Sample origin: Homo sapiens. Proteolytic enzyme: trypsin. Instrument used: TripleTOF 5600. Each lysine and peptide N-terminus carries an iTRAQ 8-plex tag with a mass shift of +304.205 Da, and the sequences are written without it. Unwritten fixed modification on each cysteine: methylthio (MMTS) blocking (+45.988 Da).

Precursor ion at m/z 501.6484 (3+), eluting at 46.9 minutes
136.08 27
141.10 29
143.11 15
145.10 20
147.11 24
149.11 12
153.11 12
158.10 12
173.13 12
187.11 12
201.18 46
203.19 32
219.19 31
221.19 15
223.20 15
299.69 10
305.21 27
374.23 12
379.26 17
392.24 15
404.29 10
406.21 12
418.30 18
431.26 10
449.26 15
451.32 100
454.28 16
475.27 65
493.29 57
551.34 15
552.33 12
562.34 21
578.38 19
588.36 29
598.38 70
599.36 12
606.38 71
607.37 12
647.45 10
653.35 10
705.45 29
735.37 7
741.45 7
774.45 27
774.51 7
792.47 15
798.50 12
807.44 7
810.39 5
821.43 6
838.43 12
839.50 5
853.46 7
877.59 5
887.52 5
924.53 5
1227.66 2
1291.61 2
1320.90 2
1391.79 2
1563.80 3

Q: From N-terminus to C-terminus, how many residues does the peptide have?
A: The peptide has 8 residues.

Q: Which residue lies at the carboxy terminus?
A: Lysine (K).

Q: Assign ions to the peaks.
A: 299.69 = y2++; 305.21 = whole tag; 392.24 = b1; 451.32 = y1; 475.27 = b2-H2O; 493.29 = b2; 578.38 = a3; 588.36 = b3-H2O; 598.38 = y2; 606.38 = b3; 705.45 = b4; 774.45 = b5-H2O; 792.47 = b5; 798.50 = y4

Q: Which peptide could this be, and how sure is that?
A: STIVSIFK
Probability correct: 99%
Lower-ranked matches: -

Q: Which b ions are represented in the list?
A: b1, b2, b3, b4 and b5.

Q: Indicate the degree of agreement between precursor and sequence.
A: With a calculated m/z of 501.6516, the error comes to -6.4 ppm.

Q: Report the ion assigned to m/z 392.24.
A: The peak at m/z 392.24 is assigned to b1, which represents the first residue (S), charge 1+.

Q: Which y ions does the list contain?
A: y1, y2 and y4.